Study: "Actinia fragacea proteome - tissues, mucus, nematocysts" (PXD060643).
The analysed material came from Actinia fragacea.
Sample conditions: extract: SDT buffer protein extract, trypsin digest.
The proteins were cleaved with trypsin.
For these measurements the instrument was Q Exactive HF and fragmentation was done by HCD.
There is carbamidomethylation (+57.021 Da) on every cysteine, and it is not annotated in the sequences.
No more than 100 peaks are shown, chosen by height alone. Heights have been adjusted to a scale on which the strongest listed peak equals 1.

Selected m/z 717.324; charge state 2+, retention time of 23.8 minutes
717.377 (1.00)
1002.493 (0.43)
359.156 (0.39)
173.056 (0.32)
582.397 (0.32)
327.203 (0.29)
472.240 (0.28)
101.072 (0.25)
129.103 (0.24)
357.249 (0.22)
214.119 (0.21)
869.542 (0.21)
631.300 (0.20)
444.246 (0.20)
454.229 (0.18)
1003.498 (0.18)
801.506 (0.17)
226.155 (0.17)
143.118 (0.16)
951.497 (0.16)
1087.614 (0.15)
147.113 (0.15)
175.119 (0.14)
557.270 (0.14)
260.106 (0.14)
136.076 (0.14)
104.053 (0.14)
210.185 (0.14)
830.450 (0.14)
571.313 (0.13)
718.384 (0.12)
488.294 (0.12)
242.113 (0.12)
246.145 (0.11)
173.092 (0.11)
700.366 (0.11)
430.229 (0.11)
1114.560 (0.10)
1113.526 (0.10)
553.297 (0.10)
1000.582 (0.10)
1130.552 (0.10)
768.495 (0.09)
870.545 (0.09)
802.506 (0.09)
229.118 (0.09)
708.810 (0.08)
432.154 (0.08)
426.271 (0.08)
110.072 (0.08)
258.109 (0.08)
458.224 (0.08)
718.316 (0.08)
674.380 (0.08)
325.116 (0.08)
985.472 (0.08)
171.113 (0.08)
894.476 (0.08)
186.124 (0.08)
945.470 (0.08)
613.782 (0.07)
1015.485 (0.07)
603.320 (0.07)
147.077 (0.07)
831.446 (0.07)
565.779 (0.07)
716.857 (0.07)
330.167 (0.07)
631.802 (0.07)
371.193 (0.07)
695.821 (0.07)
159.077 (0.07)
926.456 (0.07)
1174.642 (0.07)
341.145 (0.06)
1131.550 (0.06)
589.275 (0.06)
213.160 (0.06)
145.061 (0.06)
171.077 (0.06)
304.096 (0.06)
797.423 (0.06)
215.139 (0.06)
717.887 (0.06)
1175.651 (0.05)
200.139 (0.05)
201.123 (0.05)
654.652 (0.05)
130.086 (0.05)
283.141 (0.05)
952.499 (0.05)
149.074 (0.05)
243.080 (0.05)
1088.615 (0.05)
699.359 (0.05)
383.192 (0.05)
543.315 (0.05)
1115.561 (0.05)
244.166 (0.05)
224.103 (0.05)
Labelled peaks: 175.12 (y1 +R), 488.29 (y4 +ANK), 603.32 (y5 +D), 830.45 (y7 +LN), 945.47 (y8 +D), 1002.49 (y9 +G), 1130.55 (y10 +Q), 565.78 (y10++), 631.30 (y11++ +M), 173.06 (b1 +(carb)-E), 304.10 (b2 +M), 432.15 (b3 +Q), 699.36 (y6-H2O), 985.47 (y9-NH3), 1113.53 (y10-NH3), 557.27 (y10-NH3++), 145.06 (a1), 708.81 (prec-NH3++), 101.07 (immonium Q), 104.05 (immonium M), 631.80 (y11++ M+1), 1003.50 (y9 M+1), 1131.55 (y10 M+1)
Leading candidate: (carb)-EMQGDLNDANKR (confidence 90%)
PTMs: carbamylation on the N-terminus
Monoisotopic mass: 1432.6365 Da
Matched intensity: 25%
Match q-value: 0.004
Protein match: Major antigen-like (LOC116302485, A0A6P8ILG1)
Position in protein: 616-627
Residues the ladder does not order: L6-N7, A9-K11